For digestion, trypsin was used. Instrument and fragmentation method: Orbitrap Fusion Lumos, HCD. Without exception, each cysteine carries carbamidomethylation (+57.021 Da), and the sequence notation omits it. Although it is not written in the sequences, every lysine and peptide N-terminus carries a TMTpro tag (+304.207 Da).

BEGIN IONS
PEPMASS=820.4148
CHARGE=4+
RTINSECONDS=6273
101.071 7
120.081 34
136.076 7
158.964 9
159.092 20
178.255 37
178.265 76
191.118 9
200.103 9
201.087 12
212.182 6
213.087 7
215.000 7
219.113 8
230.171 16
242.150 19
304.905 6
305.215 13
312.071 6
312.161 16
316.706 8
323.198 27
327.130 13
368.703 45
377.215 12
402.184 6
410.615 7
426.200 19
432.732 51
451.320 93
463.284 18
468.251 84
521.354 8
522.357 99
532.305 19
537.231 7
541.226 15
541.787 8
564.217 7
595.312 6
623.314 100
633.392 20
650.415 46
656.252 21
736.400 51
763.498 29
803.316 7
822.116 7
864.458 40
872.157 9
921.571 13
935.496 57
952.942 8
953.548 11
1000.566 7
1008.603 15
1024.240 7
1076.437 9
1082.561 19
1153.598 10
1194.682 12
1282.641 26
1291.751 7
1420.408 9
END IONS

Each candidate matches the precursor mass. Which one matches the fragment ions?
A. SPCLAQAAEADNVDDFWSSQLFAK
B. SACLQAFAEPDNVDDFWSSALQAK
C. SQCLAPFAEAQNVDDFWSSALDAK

Answer: B
A count of matched b and y ions gives 2 for A, 15 for B and 3 for C.

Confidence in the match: near certain
Fragment matches: Q immonium = 101.071, F immonium = 120.081, W immonium = 159.092, int. AF-CO = 191.118, int. QA = 200.103, int. AE = 201.087, int. PD = 213.087, int. AF = 219.113, int. LQ = 242.150, cleaved tag = 305.215, int. PDN = 327.130, int. PDNV = 426.200, y1+ = 451.320, b2+ = 463.284, y2+ = 522.357, int. PDNVD = 541.226, b3+ = 623.314, y3-NH3+ = 633.392, y3+ = 650.415, int. PDNVDD = 656.252, b4+ = 736.400, y4+ = 763.498, b5+ = 864.458, y6+ = 921.571, b6+ = 935.496, y7+ = 1008.603, b7+ = 1082.561, b8+ = 1153.598, y8+ = 1194.682, b9+ = 1282.641